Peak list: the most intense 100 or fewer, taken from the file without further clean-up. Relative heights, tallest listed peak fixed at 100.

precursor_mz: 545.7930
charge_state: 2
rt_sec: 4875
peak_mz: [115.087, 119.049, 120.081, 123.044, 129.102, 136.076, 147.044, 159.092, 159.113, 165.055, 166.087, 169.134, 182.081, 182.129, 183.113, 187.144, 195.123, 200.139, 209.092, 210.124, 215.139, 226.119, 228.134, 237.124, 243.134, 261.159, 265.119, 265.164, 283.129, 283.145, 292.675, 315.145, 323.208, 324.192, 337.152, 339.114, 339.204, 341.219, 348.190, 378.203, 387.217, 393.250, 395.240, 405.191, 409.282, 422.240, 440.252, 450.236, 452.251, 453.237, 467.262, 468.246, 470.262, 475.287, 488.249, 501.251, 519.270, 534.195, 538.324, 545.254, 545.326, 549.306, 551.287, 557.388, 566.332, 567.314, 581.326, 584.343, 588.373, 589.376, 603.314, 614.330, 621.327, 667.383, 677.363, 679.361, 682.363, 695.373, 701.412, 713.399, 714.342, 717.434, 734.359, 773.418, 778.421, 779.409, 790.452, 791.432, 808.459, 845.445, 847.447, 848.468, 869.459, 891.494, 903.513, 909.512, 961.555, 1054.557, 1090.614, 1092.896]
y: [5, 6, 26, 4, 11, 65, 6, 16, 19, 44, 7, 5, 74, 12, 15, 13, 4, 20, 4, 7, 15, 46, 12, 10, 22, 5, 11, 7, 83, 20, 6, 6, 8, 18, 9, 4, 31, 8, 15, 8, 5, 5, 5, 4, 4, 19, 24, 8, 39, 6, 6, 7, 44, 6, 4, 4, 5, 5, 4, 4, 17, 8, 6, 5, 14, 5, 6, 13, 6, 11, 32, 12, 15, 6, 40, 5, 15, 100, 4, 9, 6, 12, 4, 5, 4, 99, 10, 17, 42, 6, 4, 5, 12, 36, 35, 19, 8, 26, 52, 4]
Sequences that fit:
* QVLEPQLTY | confident
Monoisotopic mass: 1089.5706 Da; Precursor error: +0.8 ppm; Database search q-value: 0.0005; Protein: NAD(P)H dehydrogenase [quinone] 1 (NQO1, P15559); Taxon: Homo sapiens; Observed mass: 1089.571 Da
Peak identities:
m/z 182.081: y1
m/z 283.129: y2
m/z 621.327: y5
m/z 228.134: b2
m/z 341.219: b3
m/z 470.262: b4
m/z 567.314: b5
m/z 695.373: b6
m/z 808.459: b7
m/z 909.512: b8
m/z 265.119: y2-H2O
m/z 378.203: y3-H2O
m/z 603.314: y5-H2O
m/z 845.445: y7-H2O
m/z 210.124: b2-H2O
m/z 323.208: b3-H2O
m/z 324.192: b3-NH3
m/z 452.251: b4-H2O
m/z 453.237: b4-NH3
m/z 549.306: b5-H2O
m/z 677.363: b6-H2O
m/z 790.452: b7-H2O
m/z 791.432: b7-NH3
m/z 891.494: b8-H2O
m/z 200.139: a2
m/z 667.383: a6
m/z 187.144: int. LT-CO
m/z 215.139: int. LT
m/z 226.119: int. PQ
m/z 243.134: int. LE
m/z 339.204: int. PQL
m/z 440.252: int. PQLT
m/z 468.246: int. LEPQ
m/z 136.076: imm Y

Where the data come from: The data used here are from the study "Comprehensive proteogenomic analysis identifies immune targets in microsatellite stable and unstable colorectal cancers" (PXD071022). Biological source: Homo sapiens. Sample details: material: primary tumor tissue (colon); clinical group: gastrointestinal stromal tumor; extract: HLA class I peptides (W6/32 immunoprecipitation). Protease treatment was omitted before the peptides were measured. MS instrument: Orbitrap Ascend.